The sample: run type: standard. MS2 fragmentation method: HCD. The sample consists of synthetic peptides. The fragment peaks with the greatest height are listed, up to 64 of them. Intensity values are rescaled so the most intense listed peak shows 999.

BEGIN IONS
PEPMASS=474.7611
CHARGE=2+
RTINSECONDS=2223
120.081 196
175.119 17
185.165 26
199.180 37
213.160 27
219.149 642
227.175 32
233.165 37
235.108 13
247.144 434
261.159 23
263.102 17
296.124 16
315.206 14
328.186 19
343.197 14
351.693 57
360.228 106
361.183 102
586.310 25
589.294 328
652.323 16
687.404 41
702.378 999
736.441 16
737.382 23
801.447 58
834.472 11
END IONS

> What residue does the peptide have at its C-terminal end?
Arginine (R).

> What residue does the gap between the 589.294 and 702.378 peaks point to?
Spacing 113.084 -> leucine or isoleucine (L/I), residue mass 113.084.

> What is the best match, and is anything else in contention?
FVLLDGER (high, 98%)

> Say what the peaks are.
[(175.119, "y1"), (361.183, "y3"), (589.294, "y5"), (702.378, "y6"), (351.693, "y6^2+"), (801.447, "y7"), (247.144, "b2"), (360.228, "b3"), (219.149, "a2"), (185.165, "VL-CO internal"), (199.180, "LL-CO internal"), (213.160, "VL internal"), (227.175, "LL internal"), (120.081, "imm(F)")]

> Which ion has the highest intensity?
At m/z 702.378: y6, corresponding to the last 6 residues (LLDGER), charge 1+.

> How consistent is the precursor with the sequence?
Taking 474.7611 as the calculated m/z, the error equals 0.0 ppm.

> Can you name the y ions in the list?
y1, y3, y5, y6 and y7.

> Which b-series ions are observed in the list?
b2 and b3.